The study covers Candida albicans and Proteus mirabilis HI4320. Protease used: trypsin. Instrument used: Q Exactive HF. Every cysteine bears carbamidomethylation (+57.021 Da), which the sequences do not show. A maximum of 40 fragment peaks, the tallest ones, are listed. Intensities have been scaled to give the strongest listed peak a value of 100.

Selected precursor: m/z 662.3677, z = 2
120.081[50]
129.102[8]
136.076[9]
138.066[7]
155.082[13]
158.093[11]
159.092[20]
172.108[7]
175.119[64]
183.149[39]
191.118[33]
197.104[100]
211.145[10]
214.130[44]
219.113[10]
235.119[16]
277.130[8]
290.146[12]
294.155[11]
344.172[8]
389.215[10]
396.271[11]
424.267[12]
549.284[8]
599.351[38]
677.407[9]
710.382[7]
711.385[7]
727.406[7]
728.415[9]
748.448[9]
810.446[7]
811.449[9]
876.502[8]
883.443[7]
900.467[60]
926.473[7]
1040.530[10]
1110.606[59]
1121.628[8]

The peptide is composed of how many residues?
The peptide is 12 residues long.

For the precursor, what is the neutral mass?
The expression (m/z − 1.00728) × 2 evaluates to 1322.721 Da.

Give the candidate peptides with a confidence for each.
- GRPIPGVAQSWR (very strong, 99%)

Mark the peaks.
ion	m/z
int(PG)	155.08
y1-NH3	158.09
imm. W	159.09
y1	175.12
int(PI-CO)	183.15
b2-NH3	197.10
int(PI)	211.15
b2	214.13
b3-NH3	294.16
y2-NH3	344.17
a4	396.27
b4	424.27
b7	677.41
b8	748.45
b9	876.50
y8-NH3	883.44
y8	900.47
y10	1110.61

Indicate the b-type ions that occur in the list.
b2, b4, b7, b8 and b9.